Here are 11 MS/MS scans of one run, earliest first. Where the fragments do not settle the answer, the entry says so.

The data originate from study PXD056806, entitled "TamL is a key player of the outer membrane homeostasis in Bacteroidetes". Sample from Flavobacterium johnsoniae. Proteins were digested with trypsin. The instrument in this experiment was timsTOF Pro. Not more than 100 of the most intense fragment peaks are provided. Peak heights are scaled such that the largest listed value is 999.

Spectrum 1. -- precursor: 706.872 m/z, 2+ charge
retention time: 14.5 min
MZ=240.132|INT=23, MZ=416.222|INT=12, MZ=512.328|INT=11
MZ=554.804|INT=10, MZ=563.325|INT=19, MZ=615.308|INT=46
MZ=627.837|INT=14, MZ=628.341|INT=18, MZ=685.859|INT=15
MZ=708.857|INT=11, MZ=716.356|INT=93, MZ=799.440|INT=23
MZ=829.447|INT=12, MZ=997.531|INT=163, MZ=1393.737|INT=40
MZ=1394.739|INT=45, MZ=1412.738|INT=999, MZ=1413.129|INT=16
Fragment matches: 615.308 y6+ | 716.356 y7+ | 829.447 y8+ | 997.531 y10+ | 563.325 y11++ | 627.837 y12++ | 416.222 b4+ | 554.804 y11-NH3++ | 1412.738 parent+ | 628.341 y12++ iso1
Best candidate: SAEKPALTPDANAK
Chance of being right: 0.90
Formula: C60H101N17O22 | Bonds covered: 6 of 13 | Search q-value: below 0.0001 | Organism: Flavobacterium johnsoniae | Stretches of unproven order: S1-A2, P5-A6, P9-K14

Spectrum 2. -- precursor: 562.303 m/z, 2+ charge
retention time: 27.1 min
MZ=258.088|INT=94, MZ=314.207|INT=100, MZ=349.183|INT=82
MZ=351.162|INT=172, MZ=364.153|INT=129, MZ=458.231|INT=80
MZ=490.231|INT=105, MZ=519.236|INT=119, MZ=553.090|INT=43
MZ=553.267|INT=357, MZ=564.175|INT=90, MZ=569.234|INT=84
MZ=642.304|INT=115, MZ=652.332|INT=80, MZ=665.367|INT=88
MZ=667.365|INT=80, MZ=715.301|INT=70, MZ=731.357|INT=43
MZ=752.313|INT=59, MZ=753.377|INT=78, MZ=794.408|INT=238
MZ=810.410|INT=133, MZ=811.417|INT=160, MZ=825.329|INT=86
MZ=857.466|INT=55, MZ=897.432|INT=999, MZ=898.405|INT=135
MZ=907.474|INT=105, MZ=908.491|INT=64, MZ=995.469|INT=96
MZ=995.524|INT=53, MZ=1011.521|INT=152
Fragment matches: 553.267 y4+ | 652.332 y5+ | 753.377 y6+ | 810.410 y7+ | 897.432 y8+ | 314.207 b3+
Best candidate: ILSGTVYNEK
Chance of being right: 0.99
Formula: C50H82N12O17 | Bonds covered: 5 of 9 | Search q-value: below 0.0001 | Organism: Flavobacterium johnsoniae | Stretches of unproven order: Y7-K10

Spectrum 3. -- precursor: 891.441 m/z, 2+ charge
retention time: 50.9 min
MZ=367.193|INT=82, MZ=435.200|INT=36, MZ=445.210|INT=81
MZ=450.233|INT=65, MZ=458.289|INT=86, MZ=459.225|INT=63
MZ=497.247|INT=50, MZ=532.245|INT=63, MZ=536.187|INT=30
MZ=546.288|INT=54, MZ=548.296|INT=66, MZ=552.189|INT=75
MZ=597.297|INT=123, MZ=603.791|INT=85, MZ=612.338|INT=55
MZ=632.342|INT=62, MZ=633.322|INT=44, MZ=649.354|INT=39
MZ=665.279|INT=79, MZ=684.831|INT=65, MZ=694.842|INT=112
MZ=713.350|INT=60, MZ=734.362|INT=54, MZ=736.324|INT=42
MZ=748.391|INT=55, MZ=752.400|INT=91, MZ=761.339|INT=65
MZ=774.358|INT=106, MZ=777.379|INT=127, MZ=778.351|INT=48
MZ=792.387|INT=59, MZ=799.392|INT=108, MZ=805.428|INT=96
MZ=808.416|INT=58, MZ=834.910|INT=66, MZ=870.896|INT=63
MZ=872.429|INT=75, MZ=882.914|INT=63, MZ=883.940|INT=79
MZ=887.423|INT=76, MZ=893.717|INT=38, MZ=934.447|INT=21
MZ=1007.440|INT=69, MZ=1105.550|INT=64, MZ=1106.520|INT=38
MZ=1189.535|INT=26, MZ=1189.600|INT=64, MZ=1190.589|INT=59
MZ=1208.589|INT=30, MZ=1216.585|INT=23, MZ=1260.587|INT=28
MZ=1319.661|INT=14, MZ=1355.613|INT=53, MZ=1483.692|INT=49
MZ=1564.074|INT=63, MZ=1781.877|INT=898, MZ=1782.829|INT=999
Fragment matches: 546.288 y5+ | 805.428 y7+ | 603.791 y11++ | 1319.661 y12+ | 777.379 y14++ | 748.391 b7+ | 1105.550 b10+ | 1189.535 y11-NH3+ | 694.842 y13-H2O++ | 445.210 b4-H2O+ | 774.358 b14-NH3++ | 1781.877 parent+
Best candidate: VEFSITANDKMVNDAK
Chance of being right: 0.90
Formula: C76H124N20O27S | Bonds covered: 7 of 15 | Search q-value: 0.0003 | Stretches of unproven order: V1-E2, F3-S4, T6-A7, N8-D9, V12-K16

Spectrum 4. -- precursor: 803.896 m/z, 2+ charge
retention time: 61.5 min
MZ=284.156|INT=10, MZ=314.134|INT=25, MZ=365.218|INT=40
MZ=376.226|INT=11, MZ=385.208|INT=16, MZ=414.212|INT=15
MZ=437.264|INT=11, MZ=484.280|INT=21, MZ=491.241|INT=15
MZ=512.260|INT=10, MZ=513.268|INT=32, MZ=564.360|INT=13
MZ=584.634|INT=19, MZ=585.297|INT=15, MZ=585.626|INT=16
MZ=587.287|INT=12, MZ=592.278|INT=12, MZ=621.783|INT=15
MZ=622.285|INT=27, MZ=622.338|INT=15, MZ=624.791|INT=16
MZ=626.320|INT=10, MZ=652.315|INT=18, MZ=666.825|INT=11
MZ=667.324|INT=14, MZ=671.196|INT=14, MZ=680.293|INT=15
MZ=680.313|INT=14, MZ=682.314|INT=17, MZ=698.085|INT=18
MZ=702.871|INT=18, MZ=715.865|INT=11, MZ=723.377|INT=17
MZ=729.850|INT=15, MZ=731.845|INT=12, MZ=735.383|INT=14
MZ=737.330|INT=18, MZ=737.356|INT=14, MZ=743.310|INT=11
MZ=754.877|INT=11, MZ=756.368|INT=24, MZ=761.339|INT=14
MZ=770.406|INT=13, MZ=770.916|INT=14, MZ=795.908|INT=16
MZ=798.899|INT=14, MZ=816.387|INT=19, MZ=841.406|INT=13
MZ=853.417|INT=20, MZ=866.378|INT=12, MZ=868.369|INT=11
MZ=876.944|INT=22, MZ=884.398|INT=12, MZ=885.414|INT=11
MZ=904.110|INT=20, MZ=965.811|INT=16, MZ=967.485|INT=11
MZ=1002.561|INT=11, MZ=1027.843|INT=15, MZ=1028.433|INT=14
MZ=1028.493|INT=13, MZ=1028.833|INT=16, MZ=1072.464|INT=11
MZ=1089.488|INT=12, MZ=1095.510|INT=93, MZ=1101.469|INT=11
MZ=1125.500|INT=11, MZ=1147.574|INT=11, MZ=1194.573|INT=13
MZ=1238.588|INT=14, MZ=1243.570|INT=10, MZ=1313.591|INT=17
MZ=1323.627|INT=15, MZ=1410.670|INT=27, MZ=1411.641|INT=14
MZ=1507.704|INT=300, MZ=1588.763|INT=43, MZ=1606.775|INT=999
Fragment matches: 365.218 y3+ | 622.338 y5+ | 723.377 y6+ | 491.241 y8++ | 1095.510 y9+ | 1194.573 y10+ | 1323.627 y11+ | 1410.670 y12+ | 1507.704 y13+ | 284.156 b3+ | 626.320 b6+ | 884.398 b8+ | 1313.591 b12+ | 737.356 b7-H2O+ | 866.378 b8-H2O+ | 1606.775 parent+ | 314.134 int. PSE
Best candidate: VPSEVNEETWAAFK
Chance of being right: 0.99
Formula: C73H107N17O24 | Bonds covered: 10 of 13 | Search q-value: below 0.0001 | Organism: Flavobacterium johnsoniae | Stretches of unproven order: W10-A11, F13-K14

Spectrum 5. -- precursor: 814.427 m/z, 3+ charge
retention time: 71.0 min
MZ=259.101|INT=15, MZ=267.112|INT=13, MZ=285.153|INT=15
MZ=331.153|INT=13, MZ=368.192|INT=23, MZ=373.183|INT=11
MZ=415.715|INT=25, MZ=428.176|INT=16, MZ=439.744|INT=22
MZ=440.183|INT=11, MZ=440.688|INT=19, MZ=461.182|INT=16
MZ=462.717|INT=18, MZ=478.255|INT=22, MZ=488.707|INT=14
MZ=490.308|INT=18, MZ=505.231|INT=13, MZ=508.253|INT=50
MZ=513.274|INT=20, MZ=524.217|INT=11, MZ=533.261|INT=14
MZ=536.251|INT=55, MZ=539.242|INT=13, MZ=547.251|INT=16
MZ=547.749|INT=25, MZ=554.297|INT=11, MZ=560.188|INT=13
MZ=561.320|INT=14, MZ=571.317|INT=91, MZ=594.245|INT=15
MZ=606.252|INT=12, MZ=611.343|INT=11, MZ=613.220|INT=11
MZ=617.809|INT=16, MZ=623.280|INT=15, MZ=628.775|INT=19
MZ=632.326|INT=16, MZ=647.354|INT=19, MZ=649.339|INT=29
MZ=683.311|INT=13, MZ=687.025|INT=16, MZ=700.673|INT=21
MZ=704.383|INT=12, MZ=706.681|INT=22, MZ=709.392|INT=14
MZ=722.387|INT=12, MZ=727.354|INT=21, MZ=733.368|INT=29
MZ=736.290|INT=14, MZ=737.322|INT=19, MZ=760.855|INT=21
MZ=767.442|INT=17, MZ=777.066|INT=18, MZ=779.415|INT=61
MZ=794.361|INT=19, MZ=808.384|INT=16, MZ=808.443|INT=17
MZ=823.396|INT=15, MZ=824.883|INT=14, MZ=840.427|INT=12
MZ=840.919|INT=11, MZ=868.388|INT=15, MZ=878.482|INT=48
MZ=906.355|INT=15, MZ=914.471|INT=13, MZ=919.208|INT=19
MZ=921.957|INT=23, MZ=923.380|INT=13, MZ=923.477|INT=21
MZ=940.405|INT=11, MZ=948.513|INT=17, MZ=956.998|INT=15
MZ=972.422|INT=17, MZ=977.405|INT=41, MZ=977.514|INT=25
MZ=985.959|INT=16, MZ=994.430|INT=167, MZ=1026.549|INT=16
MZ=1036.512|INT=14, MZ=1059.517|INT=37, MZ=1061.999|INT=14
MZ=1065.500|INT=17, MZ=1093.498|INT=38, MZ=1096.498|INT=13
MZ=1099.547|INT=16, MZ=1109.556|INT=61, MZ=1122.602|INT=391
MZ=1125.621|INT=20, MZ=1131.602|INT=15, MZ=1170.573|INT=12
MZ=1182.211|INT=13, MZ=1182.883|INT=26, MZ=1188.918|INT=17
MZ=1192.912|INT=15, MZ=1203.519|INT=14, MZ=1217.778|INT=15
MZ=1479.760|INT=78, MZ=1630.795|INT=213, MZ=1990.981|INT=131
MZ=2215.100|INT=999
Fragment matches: 571.317 y5+ | 779.415 y7+ | 878.482 y8+ | 439.744 y8++ | 513.274 y9++ | 1122.602 y10+ | 611.343 y11++ | 840.427 y16++ | 921.957 y17++ | 1059.517 y19++ | 706.681 y19+++ | 2215.100 y20+ | 554.297 y5-NH3+ | 259.101 int. SNG | 536.251 int. PQFY | 623.280 int. PQFYS | 649.339 int. PFVAHP | 737.322 int. PQFYSN
Best candidate: LIPQFYSNGEAVPFVAHPNNVK
Chance of being right: 0.90
Formula: C114H169N29O31 | Bonds covered: 10 of 21 | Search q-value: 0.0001 | Organism: Flavobacterium johnsoniae | Stretches of unproven order: Q4-F5, S7-A11, A16-H17, P18-K22

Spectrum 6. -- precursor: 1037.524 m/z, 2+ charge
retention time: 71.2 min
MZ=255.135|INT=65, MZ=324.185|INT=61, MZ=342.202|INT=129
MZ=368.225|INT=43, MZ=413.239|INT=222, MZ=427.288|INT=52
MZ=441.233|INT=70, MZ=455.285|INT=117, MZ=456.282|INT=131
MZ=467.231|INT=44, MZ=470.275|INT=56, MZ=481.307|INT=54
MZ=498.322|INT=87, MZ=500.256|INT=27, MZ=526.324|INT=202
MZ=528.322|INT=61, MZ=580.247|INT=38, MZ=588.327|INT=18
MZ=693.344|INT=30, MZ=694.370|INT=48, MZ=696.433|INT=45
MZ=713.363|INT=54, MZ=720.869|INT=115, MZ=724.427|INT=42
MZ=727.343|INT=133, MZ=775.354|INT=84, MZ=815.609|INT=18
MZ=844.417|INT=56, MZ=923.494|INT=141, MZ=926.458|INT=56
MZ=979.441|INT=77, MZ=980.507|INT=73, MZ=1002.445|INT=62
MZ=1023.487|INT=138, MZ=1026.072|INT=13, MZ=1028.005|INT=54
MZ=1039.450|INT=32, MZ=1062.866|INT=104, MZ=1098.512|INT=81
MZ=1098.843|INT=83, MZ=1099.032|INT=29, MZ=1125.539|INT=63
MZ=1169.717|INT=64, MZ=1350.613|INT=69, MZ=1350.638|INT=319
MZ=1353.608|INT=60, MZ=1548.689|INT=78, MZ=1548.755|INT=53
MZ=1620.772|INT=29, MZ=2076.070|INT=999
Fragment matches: 1023.487 y9+ | 1350.638 y12+ | 1548.755 y14+ | 342.202 b3+ | 455.285 b4+ | 526.324 b5+ | 724.427 b7+ | 696.433 a7+ | 413.239 int. DILA
Best candidate: IDILAPTPETPSMTM[Oxidation]ALEK
Chance of being right: 0.50
Close rivals: IDILAPTPETPSM[Oxidation]TMALEK (confidence 0.40)

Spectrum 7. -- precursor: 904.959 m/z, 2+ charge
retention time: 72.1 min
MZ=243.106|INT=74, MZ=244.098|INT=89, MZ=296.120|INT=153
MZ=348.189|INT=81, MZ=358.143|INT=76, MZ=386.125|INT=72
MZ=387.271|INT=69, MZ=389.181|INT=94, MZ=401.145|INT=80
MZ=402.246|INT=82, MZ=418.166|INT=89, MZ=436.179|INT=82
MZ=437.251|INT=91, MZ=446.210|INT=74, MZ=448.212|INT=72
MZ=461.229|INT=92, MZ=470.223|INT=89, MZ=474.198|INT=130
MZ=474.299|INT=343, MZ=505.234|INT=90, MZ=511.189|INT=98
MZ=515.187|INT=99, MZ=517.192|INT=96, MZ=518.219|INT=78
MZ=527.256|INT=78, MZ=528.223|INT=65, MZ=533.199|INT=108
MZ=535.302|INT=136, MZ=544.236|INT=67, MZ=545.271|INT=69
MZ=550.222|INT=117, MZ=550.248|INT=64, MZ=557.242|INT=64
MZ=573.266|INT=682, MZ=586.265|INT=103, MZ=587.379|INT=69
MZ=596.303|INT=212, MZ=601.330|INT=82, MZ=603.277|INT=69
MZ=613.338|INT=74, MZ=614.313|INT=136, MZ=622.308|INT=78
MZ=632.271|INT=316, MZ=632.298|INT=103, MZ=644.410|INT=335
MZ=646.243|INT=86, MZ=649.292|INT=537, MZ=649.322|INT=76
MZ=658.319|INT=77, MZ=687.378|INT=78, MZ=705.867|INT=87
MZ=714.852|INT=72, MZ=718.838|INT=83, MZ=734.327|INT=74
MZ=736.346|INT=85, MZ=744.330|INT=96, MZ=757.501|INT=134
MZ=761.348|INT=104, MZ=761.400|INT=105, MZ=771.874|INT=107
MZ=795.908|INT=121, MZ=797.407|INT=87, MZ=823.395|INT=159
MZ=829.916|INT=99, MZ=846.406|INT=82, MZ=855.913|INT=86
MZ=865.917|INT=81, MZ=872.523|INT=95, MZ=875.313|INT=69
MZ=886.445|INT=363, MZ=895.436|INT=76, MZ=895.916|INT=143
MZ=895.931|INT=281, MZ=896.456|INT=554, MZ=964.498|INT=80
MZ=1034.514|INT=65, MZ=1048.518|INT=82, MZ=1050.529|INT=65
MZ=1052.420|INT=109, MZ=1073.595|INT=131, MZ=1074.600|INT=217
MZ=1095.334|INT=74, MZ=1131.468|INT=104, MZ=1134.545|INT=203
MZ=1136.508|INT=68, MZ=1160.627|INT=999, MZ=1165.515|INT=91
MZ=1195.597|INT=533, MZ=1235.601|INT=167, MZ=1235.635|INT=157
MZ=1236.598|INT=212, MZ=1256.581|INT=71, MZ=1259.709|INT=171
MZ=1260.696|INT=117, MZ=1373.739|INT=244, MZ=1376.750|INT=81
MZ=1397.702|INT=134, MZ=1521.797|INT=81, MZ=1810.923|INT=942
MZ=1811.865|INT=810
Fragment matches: 387.271 y3+ | 474.299 y4+ | 587.379 y5+ | 644.410 y6+ | 757.501 y7+ | 872.523 y8+ | 1073.595 y10+ | 1160.627 y11+ | 1259.709 y12+ | 1373.739 y13+ | 687.378 y13++ | 436.179 b5+ | 550.222 b6+ | 649.292 b7+ | 1052.420 b11+ | 1165.515 b12+ | 795.908 y15-NH3++ | 418.166 b5-H2O+ | 533.199 b6-NH3+ | 632.271 b7-NH3+ | 896.456 parent-NH3++
Best candidate: GGSSFNVSSNDLGISVLR
Chance of being right: 0.99
Formula: C76H125N23O28 | Bonds covered: 10 of 17 | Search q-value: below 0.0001 | Organism: Flavobacterium johnsoniae | Stretches of unproven order: G1-F5, S9-N10, V16-R18

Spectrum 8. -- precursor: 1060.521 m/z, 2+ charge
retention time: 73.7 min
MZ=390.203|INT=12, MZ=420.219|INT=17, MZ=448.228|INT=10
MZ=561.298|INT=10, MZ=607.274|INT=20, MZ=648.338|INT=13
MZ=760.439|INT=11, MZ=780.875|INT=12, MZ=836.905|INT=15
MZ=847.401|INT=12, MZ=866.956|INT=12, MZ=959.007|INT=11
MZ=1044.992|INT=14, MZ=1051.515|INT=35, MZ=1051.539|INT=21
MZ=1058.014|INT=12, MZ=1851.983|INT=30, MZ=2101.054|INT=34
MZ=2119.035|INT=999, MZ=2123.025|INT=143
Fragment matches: 760.439 y6+ | 836.905 y15++ | 448.228 b4+ | 561.298 b5+ | 648.338 b6+ | 1051.515 parent-H2O++
Best candidate: GYNIISGGTDNHMMLIDLR
Chance of being right: 0.60
Close rivals: something else (confidence 0.40)

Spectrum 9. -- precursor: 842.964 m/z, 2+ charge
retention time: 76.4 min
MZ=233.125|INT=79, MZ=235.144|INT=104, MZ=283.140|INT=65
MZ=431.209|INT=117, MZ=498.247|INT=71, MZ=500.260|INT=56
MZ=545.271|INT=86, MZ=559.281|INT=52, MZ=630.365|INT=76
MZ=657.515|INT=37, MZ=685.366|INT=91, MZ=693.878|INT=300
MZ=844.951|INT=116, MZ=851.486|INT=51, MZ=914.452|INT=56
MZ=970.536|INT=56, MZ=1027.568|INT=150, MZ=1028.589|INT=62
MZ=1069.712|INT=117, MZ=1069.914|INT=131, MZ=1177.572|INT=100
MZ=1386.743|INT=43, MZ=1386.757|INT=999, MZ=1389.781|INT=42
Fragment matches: 970.536 y8+ | 1027.568 y9+ | 1386.757 y12+ | 693.878 y12++ | 559.281 b5+ | 685.366 y12-NH3++
Best candidate: ANIPYVGELFLGHVR
Chance of being right: 0.90
Formula: C79H121N21O20 | Bonds covered: 4 of 14 | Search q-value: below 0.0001 | Organism: Flavobacterium johnsoniae | Stretches of unproven order: A1-I3, P4-Y5, E8-R15

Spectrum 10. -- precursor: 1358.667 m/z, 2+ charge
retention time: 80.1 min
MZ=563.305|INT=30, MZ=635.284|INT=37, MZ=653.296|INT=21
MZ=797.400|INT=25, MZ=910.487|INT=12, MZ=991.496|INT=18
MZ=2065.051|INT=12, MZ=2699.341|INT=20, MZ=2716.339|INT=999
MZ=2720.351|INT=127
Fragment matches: 563.305 y5+ | 797.400 y7+ | 910.487 y8+ | 653.296 b6+ | 991.496 b9+ | 635.284 b6-H2O+ | 2716.339 parent+
Best candidate: AVM[Oxidation]TSFPQLSTGDIDNIIAYTSEVK
Chance of being right: 0.60
Close rivals: something else (confidence 0.40)

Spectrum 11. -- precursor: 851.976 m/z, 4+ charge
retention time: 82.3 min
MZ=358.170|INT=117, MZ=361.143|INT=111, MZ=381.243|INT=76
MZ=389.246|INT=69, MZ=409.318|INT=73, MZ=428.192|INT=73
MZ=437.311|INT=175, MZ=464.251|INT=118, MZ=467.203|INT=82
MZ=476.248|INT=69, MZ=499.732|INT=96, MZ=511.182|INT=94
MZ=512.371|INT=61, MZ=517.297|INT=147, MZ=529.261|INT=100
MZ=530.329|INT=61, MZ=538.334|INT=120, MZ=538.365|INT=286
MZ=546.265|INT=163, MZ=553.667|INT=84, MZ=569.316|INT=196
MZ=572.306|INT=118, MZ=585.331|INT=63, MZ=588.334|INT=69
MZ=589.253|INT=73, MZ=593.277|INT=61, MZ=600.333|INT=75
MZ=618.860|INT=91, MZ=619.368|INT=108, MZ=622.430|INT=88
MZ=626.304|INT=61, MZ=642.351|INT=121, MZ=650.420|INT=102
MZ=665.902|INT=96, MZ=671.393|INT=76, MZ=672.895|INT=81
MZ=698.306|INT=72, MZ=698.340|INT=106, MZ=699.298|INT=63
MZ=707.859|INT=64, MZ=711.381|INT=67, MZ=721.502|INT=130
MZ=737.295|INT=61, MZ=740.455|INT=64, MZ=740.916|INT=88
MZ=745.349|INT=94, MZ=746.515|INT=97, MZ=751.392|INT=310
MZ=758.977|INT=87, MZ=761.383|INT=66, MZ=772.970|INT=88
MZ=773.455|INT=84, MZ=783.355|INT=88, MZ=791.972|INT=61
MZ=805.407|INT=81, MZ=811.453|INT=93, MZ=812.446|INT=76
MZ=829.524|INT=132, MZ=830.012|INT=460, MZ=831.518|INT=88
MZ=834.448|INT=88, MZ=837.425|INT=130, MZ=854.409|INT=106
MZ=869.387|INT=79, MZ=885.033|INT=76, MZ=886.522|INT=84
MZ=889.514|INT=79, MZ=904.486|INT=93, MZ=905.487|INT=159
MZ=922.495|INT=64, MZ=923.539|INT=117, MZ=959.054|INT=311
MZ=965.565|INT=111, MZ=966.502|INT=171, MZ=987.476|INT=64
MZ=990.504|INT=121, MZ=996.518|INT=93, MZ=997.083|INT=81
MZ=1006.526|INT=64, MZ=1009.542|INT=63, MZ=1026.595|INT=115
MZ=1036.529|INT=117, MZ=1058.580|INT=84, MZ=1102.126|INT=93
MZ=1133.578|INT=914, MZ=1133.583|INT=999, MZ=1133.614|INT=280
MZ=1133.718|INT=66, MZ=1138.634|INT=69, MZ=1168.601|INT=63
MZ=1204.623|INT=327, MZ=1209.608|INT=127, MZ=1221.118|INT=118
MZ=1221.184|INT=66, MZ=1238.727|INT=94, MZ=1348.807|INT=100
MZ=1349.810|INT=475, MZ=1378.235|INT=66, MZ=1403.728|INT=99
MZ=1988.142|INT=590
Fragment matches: 389.246 y3+ | 517.297 y4+ | 588.334 y5+ | 751.392 y6+ | 1036.529 y9+ | 1133.583 y10+ | 1204.623 y11+ | 1403.728 y13+ | 922.495 y17++ | 1378.235 y25++ | 650.420 b6+ | 886.522 b16++ | 622.430 a6+
Best candidate: NVPLILTPLTKEEIPLVMQAAPADVYAQIEK
Chance of being right: 0.90
Formula: C156H258N36O46S | Bonds covered: 11 of 30 | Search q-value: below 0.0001 | Organism: Flavobacterium johnsoniae | Stretches of unproven order: N1-L6, T7-I14, P15-L16, V17-M18, Q19-A20, A23-V25, I29-K31